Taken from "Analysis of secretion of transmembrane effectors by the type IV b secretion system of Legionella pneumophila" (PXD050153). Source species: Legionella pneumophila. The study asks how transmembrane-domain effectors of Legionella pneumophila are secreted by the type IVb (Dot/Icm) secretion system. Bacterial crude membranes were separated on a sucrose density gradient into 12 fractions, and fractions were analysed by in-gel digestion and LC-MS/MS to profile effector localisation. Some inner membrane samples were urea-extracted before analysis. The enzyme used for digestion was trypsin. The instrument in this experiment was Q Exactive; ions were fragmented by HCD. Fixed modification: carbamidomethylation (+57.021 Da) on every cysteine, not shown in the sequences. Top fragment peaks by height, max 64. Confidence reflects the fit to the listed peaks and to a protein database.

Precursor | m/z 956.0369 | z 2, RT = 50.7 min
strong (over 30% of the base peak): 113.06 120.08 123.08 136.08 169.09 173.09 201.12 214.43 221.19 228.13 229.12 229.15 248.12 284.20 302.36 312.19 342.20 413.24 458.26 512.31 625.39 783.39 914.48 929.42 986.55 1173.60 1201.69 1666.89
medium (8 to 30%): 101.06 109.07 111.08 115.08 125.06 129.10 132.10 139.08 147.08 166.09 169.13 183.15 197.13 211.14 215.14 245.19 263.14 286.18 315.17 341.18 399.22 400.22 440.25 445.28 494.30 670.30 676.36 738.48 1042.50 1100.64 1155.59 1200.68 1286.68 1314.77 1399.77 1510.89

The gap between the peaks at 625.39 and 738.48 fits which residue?
A difference of 113.09 is observed; it matches leucine or isoleucine (L/I), residue mass 113.08.

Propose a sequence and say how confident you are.
DILAVLLGTTPDKVDDLL
Confidence: very high, 99%

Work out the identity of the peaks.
{"132.10": "y1", "201.12": "a2", "229.12": "b2", "245.19": "y2", "284.20": "int. LAV", "341.18": "int. PDK", "342.20": "b3", "413.24": "b4", "440.25": "int. PDKV", "494.30": "b5-H2O", "512.31": "b5", "625.39": "b6", "670.30": "int. PDKVDD", "738.48": "b7", "914.48": "y8", "1155.59": "y11-H2O", "1173.60": "y11", "1286.68": "y12", "1399.77": "y13", "1666.89": "b16"}

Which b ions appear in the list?
b2, b3, b4, b5, b6, b7 and b16.

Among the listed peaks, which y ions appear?
y1, y2, y8, y11, y12 and y13.

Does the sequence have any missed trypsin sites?
The number of missed sites is 1: after K13.